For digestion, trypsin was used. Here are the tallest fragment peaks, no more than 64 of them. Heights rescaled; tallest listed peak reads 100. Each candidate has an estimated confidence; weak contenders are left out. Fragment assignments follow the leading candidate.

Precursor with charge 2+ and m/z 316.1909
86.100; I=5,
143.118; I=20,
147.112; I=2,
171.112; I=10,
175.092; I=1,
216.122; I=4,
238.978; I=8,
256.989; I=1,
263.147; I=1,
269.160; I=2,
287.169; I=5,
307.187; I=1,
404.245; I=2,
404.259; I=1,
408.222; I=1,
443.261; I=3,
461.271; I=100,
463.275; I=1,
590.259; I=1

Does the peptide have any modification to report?
Nope.

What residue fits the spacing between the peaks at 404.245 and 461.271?
The interval measures 57.026 and matches glycine (G), residue mass 57.021.

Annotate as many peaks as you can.
461.271  y5
143.118  a2
171.112  b2
443.261  y5-H2O
404.245  y4
147.112  y1
307.187  precursor-H2O++

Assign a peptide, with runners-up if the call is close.
GLGSGIK (0.95)